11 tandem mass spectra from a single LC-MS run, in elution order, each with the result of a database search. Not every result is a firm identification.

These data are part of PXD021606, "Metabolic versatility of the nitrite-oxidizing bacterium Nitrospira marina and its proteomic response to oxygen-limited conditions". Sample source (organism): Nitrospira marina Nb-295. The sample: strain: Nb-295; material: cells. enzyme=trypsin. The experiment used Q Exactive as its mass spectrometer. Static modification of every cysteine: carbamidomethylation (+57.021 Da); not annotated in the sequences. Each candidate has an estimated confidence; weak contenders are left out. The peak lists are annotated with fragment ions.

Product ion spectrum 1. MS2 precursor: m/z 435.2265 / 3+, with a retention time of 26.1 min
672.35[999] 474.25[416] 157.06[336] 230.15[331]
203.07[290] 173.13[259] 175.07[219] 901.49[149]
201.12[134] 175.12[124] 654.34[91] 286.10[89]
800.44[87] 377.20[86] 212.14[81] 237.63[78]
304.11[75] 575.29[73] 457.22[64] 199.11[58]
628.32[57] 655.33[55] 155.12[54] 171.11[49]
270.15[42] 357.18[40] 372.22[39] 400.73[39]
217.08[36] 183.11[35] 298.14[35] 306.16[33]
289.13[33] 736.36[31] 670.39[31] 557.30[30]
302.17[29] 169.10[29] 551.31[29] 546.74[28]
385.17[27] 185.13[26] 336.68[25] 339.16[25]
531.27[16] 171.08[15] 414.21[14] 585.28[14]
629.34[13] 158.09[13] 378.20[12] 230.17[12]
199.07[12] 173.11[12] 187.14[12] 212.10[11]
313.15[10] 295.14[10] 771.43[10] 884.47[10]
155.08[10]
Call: unknown
Observed mass: 1302.658 Da

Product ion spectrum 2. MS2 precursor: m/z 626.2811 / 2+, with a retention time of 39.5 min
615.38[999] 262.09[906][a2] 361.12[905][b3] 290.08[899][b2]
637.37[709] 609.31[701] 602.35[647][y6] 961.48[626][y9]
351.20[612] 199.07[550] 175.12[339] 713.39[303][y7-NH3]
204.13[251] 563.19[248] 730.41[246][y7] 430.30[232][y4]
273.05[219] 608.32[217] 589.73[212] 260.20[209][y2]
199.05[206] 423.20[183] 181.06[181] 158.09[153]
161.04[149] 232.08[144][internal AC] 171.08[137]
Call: CEACQGDGLIK isolated at M+1 (0.99)
PTMs: only the fixed ones
Calculated monoisotopic mass: 1249.5431 Da
Observed mass: 1250.548 Da (M+1 peak)

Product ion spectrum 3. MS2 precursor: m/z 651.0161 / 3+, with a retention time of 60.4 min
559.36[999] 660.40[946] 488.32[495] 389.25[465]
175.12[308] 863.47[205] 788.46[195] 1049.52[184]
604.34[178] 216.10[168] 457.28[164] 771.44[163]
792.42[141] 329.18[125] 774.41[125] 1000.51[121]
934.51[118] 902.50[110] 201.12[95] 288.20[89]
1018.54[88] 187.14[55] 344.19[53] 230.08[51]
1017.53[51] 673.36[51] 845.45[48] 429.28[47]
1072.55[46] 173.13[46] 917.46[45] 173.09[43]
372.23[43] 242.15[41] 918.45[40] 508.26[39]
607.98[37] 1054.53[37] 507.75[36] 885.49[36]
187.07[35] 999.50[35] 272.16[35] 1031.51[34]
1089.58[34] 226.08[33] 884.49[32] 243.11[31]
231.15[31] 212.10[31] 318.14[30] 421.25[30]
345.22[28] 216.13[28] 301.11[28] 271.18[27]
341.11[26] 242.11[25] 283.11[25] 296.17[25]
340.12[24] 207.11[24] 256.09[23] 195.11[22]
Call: unidentified
Observed mass: 1950.026 Da

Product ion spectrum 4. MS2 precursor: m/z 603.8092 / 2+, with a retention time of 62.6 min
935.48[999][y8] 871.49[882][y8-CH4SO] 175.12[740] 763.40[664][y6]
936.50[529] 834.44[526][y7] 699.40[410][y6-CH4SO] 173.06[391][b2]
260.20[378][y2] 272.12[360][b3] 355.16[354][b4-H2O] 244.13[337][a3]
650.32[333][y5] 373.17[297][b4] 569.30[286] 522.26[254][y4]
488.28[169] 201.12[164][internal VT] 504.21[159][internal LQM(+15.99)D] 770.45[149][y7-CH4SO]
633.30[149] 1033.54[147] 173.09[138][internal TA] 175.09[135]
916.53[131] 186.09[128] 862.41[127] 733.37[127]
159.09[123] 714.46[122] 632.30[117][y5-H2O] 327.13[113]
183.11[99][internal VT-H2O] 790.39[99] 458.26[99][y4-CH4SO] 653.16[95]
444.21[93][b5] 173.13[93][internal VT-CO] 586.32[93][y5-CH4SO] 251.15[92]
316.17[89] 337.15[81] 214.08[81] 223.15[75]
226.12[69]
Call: N(+0.98)GVTALQM(+15.99)DIK (0.98)
PTMs: deamidation on N1 and oxidation on M8
Calculated monoisotopic mass: 1205.5962 Da
Observed mass: 1205.604 Da

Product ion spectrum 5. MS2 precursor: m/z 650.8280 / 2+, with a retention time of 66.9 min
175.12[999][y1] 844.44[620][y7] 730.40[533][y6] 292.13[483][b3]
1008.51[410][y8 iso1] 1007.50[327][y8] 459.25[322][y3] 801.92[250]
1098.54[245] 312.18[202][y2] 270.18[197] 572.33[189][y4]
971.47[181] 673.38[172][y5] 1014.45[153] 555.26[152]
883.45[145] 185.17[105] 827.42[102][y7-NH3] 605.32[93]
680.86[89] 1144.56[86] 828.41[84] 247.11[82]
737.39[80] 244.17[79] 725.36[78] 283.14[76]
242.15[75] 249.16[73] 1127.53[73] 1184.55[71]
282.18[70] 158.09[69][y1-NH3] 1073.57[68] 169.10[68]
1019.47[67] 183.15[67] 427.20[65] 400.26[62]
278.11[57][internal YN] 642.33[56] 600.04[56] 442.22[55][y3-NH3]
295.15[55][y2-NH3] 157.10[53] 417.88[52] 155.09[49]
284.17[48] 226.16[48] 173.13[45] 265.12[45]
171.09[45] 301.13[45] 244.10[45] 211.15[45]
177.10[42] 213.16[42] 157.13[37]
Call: SGFYNGTIFHR isolated at M+2 (0.99)
PTMs: none
Calculated monoisotopic mass: 1297.6204 Da
Protein: Peptidyl-prolyl cis-trans isomerase (ppiA, D8PBF9)
Observed mass: 1299.641 Da (M+2 peak)

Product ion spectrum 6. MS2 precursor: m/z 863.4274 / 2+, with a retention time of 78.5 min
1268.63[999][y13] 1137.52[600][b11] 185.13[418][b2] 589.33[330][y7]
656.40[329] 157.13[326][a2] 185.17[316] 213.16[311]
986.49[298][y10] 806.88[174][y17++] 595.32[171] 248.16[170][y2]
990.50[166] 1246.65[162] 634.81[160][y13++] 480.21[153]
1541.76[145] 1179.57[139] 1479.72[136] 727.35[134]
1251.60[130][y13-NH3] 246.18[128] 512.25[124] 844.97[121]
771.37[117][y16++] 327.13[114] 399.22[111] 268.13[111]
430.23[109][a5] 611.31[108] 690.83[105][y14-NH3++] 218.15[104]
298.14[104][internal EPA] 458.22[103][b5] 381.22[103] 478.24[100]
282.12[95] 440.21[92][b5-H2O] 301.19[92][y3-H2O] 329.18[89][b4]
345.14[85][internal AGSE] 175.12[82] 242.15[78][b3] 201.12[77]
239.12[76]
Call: LAGSEPANFLDVGGGATK plus a sodium ion in place of a proton (+21.982 Da), site not determined (0.40)
Observed mass: 1724.840 Da

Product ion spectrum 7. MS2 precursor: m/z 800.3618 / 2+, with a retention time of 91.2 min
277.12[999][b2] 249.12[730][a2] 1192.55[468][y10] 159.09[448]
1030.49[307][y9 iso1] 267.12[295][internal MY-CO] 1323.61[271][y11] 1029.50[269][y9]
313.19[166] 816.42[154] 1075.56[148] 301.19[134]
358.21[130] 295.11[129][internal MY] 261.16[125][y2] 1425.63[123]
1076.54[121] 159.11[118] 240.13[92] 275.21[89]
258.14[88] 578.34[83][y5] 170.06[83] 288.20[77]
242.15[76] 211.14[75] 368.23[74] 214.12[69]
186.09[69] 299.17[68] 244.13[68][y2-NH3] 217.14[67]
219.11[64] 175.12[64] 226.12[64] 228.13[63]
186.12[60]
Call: FEMYNDTVLGFNK with a sodium ion in place of a proton (+21.982 Da) (unlocalised) (0.40)
Observed mass: 1598.709 Da

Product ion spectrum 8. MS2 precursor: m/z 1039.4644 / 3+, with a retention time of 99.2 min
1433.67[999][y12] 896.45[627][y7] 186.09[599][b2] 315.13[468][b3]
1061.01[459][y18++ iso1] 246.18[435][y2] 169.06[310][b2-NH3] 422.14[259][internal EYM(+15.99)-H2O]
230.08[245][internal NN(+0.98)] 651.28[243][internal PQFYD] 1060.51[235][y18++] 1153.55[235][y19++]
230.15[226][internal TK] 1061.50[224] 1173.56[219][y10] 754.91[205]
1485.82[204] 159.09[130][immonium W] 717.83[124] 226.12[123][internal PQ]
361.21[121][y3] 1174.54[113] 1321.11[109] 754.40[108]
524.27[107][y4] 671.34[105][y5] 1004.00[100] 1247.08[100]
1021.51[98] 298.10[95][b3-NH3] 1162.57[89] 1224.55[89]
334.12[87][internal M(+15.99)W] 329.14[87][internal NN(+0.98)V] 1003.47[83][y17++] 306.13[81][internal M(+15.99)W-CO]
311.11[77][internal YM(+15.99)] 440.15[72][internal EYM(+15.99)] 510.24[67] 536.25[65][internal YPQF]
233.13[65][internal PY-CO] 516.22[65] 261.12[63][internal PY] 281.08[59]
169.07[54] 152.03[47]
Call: GQEYM(+15.99)WWNN(+0.98)VETKPYGGYPQFYDVK (0.65); else GQEYM(+15.99)WWN(+0.98)NVETKPYGGYPQFYDVK (0.25)
The site of the modification is ambiguous.
Observed mass: 3115.371 Da

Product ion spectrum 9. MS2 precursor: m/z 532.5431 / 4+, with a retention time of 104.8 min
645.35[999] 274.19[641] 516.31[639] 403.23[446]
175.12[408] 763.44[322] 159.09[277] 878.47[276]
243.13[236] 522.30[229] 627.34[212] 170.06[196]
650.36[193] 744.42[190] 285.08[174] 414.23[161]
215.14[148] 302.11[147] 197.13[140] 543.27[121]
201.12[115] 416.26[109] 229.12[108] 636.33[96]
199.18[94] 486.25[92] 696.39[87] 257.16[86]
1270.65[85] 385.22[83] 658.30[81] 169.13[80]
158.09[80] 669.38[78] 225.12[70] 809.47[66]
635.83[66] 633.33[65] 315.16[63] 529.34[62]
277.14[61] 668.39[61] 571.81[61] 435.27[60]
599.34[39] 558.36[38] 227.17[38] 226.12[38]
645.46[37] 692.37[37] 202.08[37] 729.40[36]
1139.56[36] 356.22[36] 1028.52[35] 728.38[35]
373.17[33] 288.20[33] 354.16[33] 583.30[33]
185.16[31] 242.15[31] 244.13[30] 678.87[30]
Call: no peptide assigned
Observed mass: 2126.143 Da

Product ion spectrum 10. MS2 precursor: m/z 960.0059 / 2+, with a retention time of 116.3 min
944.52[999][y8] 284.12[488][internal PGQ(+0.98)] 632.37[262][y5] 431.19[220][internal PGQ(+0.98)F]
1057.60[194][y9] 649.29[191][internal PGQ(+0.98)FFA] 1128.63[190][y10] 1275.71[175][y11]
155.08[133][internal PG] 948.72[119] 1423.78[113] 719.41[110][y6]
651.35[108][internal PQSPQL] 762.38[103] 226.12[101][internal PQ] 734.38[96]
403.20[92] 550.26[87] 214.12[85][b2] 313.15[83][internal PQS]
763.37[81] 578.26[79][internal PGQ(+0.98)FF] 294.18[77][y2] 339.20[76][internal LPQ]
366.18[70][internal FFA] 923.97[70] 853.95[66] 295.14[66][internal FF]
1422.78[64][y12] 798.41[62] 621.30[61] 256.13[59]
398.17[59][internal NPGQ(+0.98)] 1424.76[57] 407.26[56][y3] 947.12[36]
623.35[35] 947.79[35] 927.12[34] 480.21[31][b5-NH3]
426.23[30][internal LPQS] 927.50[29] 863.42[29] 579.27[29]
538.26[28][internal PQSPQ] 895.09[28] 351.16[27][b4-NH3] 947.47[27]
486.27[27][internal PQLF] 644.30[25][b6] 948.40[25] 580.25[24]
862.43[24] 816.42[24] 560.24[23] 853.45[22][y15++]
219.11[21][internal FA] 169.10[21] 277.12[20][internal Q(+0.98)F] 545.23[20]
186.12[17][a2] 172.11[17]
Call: VNPGQ(+0.98)FFALPQSPQLFK (0.75); else VN(+0.98)PGQFFALPQSPQLFK (0.15)
The site of the modification is ambiguous.
Protein: Aspartate--tRNA(Asp/Asn) ligase (aspS, A0A0K2GA72)
Observed mass: 1917.997 Da

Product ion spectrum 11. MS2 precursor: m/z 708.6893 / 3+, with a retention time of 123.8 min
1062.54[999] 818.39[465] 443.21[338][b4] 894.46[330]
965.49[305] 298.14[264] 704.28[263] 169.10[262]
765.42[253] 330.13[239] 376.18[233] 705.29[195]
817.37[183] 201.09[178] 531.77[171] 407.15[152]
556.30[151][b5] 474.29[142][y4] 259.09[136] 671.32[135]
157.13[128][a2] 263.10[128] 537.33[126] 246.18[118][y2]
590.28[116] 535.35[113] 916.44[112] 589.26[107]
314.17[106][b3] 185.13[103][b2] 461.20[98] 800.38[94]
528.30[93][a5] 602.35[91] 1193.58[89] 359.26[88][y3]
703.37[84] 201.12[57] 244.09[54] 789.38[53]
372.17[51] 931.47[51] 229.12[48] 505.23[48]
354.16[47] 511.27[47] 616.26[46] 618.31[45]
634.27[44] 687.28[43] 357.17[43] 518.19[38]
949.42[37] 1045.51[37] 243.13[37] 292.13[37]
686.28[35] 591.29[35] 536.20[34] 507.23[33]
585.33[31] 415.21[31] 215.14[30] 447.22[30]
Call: IAEELMFGEASTGAQNDLVK isolated at M+1 (0.75)
Observed mass: 2123.046 Da (M+1 peak)